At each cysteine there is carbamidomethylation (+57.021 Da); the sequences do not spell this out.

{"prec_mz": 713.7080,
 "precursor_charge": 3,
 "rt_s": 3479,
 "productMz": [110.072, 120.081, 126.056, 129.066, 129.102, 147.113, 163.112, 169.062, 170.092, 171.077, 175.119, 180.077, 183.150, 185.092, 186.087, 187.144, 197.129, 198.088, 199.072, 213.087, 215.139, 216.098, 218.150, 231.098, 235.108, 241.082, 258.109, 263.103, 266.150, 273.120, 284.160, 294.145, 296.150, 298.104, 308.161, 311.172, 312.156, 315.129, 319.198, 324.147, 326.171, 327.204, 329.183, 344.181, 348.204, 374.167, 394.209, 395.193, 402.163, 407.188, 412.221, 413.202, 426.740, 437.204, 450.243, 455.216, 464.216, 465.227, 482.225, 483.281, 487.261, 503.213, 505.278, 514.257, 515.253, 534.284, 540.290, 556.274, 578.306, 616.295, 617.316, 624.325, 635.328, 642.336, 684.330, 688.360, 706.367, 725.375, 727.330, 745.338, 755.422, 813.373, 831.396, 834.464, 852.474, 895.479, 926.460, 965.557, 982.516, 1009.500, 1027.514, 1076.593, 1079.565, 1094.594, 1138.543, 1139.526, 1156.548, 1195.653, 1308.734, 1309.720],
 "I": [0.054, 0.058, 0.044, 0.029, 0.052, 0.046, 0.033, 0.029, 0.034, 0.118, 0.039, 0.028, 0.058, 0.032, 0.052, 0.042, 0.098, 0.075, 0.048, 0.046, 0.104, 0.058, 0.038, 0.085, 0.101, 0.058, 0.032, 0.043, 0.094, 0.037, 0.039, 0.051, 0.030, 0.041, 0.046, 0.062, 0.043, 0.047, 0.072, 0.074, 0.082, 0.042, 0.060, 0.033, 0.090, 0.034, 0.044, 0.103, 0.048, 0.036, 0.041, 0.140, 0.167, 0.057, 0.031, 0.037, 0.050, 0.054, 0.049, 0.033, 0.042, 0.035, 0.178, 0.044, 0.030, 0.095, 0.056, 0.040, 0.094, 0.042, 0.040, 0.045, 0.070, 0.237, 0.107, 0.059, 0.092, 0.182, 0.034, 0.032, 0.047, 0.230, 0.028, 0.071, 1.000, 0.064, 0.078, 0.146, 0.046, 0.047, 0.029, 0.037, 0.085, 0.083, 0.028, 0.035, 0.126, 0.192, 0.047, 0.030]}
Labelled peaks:
147.11,y1
218.15,y2
319.20,y3
505.28,y4
642.34,y5
755.42,y6
852.47,y7
426.74,y7++
965.56,y8
483.28,y8++
1094.59,y9
1195.65,y10
1308.73,y11
216.10,b2
329.18,b3
129.10,y1-H2O
624.33,y5-H2O
834.46,y7-H2O
1076.59,y9-H2O
198.09,b2-H2O
199.07,b2-NH3
311.17,b3-H2O
312.16,b3-NH3
412.22,b4-H2O
413.20,b4-NH3
556.27,b6-H2O
684.33,b7-H2O
813.37,b8-H2O
926.46,b9-H2O
1027.51,b10-H2O
1156.55,b11-H2O
186.09,internal GQ
187.14,internal LT-CO
197.13,internal LT-H2O
213.09,internal TE-H2O
215.14,internal LT
231.10,internal TE
258.11,internal QE
273.12,internal SGQ
296.15,internal HW-CO
315.13,internal GQE
324.15,internal HW
326.17,internal ELT-H2O
344.18,internal ELT
348.20,internal PIH
374.17,internal TSGQ
402.16,internal SGQE
534.28,internal PIHW
635.33,internal PIHWT
706.37,internal PIHWTA
110.07,imm. H
Top candidate: QSLTSGQELTEIPIHWTAK (99%)
Modified residues: none
Chemical formula: C95H151N25O31
Error: +0.6 ppm
Backbone bonds with an ion: 13 of 18
Protein: Dipeptidase 2 (DPEP2, Q9H4A9)
Measured neutral mass: 2138.102 Da

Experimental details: Source organism: Homo sapiens. The protease used was trypsin. Fragmentation = HCD.